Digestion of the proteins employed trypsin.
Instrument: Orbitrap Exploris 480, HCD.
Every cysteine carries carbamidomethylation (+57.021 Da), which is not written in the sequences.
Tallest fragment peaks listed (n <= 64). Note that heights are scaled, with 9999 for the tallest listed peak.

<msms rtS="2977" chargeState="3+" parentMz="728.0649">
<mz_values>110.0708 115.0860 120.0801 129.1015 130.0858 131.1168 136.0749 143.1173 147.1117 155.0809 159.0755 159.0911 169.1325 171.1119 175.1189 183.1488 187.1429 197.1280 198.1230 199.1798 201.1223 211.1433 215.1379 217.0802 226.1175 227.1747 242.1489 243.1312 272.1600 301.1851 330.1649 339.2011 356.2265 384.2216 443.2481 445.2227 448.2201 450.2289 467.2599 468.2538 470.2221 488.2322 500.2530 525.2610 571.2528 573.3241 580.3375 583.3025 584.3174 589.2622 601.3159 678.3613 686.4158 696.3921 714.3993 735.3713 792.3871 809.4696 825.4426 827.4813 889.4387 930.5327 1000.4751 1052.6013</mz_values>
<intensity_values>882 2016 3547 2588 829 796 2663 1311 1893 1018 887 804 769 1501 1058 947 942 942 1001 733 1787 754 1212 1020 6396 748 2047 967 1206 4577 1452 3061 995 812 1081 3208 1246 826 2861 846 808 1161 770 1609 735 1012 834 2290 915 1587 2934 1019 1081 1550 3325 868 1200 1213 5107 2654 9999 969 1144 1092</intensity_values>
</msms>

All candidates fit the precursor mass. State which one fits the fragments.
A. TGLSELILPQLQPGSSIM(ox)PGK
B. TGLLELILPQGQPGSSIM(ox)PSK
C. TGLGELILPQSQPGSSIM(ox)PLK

A

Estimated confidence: secure, 99%
Interpreted peaks:
ion	m/z
y9	889.4387
internal-PQ	226.1175
y9-CH4SO	825.4426
y3	301.1851
b7	714.3993
y9++	445.2227
internal-LPQ	339.2011
b6	601.3159
internal-PQLQ	467.2599
b8	827.4813
y1-H2O	129.1015
b6-H2O	583.3025
internal-QL	242.1489
y1	147.1117
internal-LS	201.1223
internal-PGSSIM(ox)	589.2622
b7-H2O	696.3921
internal-GL	171.1119
internal-LSE	330.1649
internal-GL-CO	143.1173
y4	448.2201
b8-H2O	809.4696
internal-EL-CO	215.1379
b3	272.1600
y8	792.3871
b5	488.2322
y10-NH3	1000.4751
b10	1052.6013
internal-LSEL	443.2481
internal-SE	217.0802
internal-PG	155.0809
a6	573.3241
internal-PQ-CO	198.1230
internal-EL	243.1312
internal-LP-CO	183.1488
b2	159.0755
y7	735.3713
y1-NH3	130.0858
y4-CH4SO	384.2216
b5-H2O	470.2221
internal-LP	211.1433
internal-LI	227.1747
internal-LI-CO	199.1798